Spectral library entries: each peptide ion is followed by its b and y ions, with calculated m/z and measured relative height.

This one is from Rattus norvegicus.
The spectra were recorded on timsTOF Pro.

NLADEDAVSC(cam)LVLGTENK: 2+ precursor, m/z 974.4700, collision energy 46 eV
491.246 [61] y4
548.267 [65] y5
661.352 [95] y6
760.420 [49] y7
828.373 [12] b8
873.504 [44] y8
915.405 [100] b9
1120.567 [75] y10

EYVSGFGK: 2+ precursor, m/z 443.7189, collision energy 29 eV
204.134 [24] y2
351.203 [50] y3
408.224 [48] y4
495.256 [62] y5
594.325 [100] y6
757.388 [28] y7

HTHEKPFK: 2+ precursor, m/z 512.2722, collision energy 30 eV
239.114 [44] b2
391.234 [100] y3
505.215 [30] b4
519.329 [24] y4
633.310 [33] b5
648.372 [67] y5
785.430 [42] y6
886.478 [10] y7

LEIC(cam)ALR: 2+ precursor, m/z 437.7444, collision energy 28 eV
243.134 [53] b2
288.203 [34] y2
359.240 [48] y3
519.271 [37] y4
587.286 [55] b5
632.355 [100] y5
761.397 [32] y6

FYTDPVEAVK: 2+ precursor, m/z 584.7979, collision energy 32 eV
246.181 [7] y2
311.139 [25] b2
317.218 [7] y3
412.187 [6] b3
446.261 [9] y4
527.214 [7] b4
545.329 [4] y5
624.266 [6] b5
642.382 [75] y6
723.335 [1] b6
757.409 [27] y7
852.377 [6] b7
858.457 [100] y8
923.415 [3] b8
1021.520 [19] y9
1022.483 [5] b9

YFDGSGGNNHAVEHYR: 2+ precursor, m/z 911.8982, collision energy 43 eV
475.241 [59] y3
604.284 [64] y4
684.262 [58] b7
703.352 [51] y5
774.389 [50] y6
911.448 [24] y7
912.348 [50] b9
1025.491 [10] y8
1049.407 [100] b10
1120.444 [50] b11
1139.534 [65] y9
1219.513 [53] b12
1253.577 [22] y11
1348.555 [57] b13

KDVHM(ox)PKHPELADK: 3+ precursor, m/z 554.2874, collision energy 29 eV
262.140 [100] y2
336.682 [55] y6^2
591.303 [67] y10^2
627.292 [91] b5
672.356 [66] y6
766.880 [36] y13^2
809.415 [16] y7
1034.563 [42] y9
1181.598 [26] y10

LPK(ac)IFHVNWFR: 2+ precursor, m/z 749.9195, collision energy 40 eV
322.187 [34] y2
381.250 [100] b3
494.334 [30] b4
508.267 [30] y3
622.310 [71] y4
641.402 [36] b5
721.378 [48] y5
778.461 [28] b6
858.437 [56] y6
877.529 [20] b7
1005.505 [29] y7
1118.589 [58] y8
1288.695 [36] y9